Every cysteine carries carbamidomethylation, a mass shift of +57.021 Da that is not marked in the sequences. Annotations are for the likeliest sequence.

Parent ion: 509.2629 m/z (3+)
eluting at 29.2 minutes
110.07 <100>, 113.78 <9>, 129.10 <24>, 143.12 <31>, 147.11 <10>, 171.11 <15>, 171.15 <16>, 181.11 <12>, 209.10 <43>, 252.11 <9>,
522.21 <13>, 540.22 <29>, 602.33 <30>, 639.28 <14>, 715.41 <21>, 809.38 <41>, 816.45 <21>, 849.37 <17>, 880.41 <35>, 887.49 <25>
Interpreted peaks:
110.07	imm. H
129.10	y1-H2O
143.12	internal VA-CO
147.11	y1
171.11	internal VA
252.11	b2
522.21	b5-H2O
540.22	b5
602.33	y5
639.28	b6
715.41	y6
816.45	y7
887.49	y8
Sequence: HNSNSVATISRPDK
Conf.: 0.99
Close rivals: none in contention
Mods: none
Elemental formula: C62H104N22O23
Error: +1.6 ppm
Share of listed intensity explained: 66%
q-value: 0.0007
Residues whose order the peaks leave open: H1-N2, S3-S5, S10-D13

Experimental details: The peptides result from digestion with trypsin. Tandem mass spectra were obtained by HCD.